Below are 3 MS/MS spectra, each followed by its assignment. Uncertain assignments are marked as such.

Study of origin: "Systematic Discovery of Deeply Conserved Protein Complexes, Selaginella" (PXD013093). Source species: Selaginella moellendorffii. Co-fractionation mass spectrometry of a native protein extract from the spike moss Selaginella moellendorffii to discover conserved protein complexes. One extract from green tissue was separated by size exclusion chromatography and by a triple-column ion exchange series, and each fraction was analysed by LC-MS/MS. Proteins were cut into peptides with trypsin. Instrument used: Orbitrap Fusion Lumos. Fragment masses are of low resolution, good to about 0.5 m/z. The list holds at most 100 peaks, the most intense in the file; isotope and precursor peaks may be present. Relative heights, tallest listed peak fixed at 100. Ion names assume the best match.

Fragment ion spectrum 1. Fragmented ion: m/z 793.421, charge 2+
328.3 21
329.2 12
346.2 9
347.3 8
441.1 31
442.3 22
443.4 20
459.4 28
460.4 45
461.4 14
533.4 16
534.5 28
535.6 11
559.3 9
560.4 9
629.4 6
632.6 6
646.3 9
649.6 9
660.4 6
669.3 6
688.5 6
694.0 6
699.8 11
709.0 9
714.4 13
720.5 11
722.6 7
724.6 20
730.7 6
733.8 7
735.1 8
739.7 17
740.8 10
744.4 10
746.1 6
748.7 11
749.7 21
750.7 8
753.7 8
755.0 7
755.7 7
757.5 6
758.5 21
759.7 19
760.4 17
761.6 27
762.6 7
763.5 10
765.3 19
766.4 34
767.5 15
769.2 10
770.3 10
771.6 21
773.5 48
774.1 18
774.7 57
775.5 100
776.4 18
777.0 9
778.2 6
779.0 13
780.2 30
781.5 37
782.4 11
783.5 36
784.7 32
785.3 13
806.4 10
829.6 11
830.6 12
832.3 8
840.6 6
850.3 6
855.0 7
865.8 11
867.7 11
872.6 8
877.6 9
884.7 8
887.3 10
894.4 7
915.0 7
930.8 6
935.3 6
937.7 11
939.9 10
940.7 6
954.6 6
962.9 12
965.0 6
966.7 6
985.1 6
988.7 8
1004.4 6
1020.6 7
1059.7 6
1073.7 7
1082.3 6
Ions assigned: none made
Putative IDs: none found

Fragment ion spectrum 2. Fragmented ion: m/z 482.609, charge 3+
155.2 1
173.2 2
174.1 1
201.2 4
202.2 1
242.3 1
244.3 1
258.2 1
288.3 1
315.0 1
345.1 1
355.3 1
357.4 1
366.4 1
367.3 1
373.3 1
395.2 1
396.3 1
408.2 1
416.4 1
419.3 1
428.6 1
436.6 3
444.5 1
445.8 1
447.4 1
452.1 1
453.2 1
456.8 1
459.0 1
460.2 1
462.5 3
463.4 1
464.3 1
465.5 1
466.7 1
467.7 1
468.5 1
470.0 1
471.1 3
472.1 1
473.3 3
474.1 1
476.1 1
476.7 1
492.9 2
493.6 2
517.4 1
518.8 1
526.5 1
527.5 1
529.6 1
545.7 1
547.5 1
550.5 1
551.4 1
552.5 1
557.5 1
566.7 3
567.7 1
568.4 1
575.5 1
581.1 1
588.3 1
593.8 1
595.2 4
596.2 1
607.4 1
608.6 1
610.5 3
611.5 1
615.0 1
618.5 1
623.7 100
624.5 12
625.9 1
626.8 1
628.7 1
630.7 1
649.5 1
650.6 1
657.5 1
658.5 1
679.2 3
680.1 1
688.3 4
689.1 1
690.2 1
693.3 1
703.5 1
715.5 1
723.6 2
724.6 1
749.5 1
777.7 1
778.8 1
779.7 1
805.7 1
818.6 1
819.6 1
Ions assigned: 623.7 is y11^2, 201.2 is b2
Putative IDs:
1) LSFLNPAKVEATR, very weak

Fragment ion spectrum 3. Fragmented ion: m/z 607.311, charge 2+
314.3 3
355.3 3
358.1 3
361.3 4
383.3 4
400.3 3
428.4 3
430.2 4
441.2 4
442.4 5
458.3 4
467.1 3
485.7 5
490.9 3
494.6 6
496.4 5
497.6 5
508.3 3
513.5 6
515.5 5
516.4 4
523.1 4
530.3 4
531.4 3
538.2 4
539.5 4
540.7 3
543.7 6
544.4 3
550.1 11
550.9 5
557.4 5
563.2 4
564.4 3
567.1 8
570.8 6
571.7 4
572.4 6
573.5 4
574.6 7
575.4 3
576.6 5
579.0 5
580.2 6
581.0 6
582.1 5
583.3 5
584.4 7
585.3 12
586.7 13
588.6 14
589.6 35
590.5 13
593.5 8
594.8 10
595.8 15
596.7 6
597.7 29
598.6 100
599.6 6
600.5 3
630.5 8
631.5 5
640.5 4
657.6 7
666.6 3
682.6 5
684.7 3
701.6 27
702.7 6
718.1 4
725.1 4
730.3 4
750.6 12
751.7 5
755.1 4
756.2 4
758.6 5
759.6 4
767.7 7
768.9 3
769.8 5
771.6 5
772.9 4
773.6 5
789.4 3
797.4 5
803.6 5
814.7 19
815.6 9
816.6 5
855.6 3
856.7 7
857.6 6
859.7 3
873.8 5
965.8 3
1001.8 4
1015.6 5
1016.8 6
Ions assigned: 458.3 is y4, 550.1 is y10^2, 598.6 is precursor-H2O^2
Putative IDs:
1) DPQDTAQALVR, weak